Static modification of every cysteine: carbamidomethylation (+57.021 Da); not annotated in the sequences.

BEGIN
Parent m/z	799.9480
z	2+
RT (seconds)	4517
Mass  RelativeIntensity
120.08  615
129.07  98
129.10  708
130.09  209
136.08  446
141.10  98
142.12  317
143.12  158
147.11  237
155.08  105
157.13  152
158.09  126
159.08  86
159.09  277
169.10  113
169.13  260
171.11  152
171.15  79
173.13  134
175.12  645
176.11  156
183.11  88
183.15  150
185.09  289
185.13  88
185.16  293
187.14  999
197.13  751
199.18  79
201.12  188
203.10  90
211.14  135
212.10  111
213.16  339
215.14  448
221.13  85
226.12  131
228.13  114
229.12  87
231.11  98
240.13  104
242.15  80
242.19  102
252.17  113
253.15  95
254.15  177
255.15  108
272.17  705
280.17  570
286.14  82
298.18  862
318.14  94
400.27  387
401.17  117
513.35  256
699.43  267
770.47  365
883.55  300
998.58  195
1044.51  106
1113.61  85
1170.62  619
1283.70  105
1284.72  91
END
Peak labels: 175.12 [y1+ +R], 272.17 [y2+ +P], 400.27 [y3+ +K], 513.35 [y4+ +I], 699.43 [y5+ +W], 770.47 [y6+ +A], 883.55 [y7+ +I], 998.58 [y8+ +D], 1113.61 [y9+ +D], 1170.62 [y10+ +G], 1283.70 [y11+ +I], 215.14 [b2+ +IT], 158.09 [y1-NH3+], 255.15 [y2-NH3+], 197.13 [b2-H2O+], 298.18 [b3-H2O+], 187.14 [a2+], 143.12 [internal IG-CO], 157.13 [internal IA-CO], 171.11 [internal IG], 185.09 [internal TT-H2O], 185.13 [internal IA], 201.12 [internal DI-CO], 203.10 [internal TT], 229.12 [internal DI], 242.19 [internal IK], 286.14 [internal IGD], 401.17 [internal IGDD], 159.09 [imm(W)]
Peptide call: ITTIGDDIAWIKPR
Match confidence: near certain
Modifications: none; Formula: C73H119N19O21; Calculated monoisotopic mass: 1597.8828 Da; Explained intensity: 57%; Cleavages seen: 12 of 13; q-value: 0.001; Source protein: Phosphoenolpyruvate carboxykinase [GTP] (pckG, A0A5S4ER61); Position in protein: 290-303; Precursor neutral mass: 1597.881 Da; Order not fixed by the main ion series: I1-T2

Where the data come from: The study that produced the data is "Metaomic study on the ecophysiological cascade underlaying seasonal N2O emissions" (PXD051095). Conditions of this sample: organism: wastewater treatment plant microbial community; extract: total protein, tryptic peptides. Protein digestion was performed with trypsin. Instrument: Q Exactive Plus, HCD.